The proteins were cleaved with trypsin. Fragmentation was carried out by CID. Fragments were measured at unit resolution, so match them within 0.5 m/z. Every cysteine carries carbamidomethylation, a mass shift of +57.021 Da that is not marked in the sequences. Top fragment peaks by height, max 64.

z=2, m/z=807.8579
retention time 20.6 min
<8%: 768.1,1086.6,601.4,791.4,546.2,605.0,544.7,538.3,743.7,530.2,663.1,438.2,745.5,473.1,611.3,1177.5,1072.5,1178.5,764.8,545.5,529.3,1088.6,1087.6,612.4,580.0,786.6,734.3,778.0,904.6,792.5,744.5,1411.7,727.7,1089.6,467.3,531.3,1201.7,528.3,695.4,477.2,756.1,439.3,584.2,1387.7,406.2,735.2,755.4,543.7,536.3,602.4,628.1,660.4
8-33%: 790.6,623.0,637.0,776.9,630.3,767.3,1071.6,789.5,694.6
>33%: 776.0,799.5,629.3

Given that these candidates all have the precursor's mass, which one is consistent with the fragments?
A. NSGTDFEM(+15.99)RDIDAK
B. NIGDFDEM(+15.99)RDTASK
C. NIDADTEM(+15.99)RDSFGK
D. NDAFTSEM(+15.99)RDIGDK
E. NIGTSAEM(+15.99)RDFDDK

C, NIDADTEM(+15.99)RDSFGK. Matched b and y ions per candidate: 2 for A, 7 for B, 14 for C, 2 for D and 8 for E.

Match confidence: 0.99
Assigned peaks: 637.0 is y11(2+) | 694.6 is y12(2+) | 1086.6 is y9 | 438.2 is y4 | 1177.5 is b10 | 529.3 is b5 | 1087.6 is y9 13C | 1411.7 is b12 | 1201.7 is y10 | 1387.7 is y12 | 536.3 is y5-NH3